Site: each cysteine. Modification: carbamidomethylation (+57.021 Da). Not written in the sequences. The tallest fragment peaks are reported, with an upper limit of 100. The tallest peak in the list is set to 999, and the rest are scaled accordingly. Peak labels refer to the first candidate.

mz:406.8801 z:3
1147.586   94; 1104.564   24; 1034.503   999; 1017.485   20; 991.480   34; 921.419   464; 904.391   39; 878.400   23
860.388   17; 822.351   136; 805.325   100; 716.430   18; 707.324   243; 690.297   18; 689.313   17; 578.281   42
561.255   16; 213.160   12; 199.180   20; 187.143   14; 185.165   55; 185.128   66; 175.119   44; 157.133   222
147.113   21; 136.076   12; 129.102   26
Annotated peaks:
157.133 a2
175.119 y1
185.128 b2
185.165 int IV-CO
213.160 int IV
561.255 y4-NH3
578.281 y4
689.313 y5-H2O
690.297 y5-NH3
707.324 y5
805.325 y6-NH3
822.351 y6
904.391 y7-NH3
921.419 y7
1017.485 y8-NH3
1034.503 y8
1147.586 y9
Peptide call: ALIVDESCRR
Certainty: high
Runners-up: none found
PTMs: only the fixed ones
Elemental formula: C49H87N17O17S
Calculated monoisotopic mass: 1217.6187 Da
Mass error: -0.2 ppm
Intensity explained: 93%
Backbone bonds with an ion: 7 of 9
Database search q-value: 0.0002
Taxon: Homo sapiens
Observed mass: 1217.618 Da
Residues whose order the peaks leave open: S7-R9

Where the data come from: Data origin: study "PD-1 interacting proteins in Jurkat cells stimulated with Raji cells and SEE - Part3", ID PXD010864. Sample origin: Homo sapiens. Conditions of this sample: strain: Jurkat T cells with Raji B cells; material: cell lysate; extract: Strep-Tactin affinity purification of PD-1 complexes. Proteins were subjected to digestion with trypsin. Data acquired on Orbitrap Fusion Lumos. These are deconvoluted peaks, so an ion of higher charge, the precursor included, can appear at its 1+ m/z.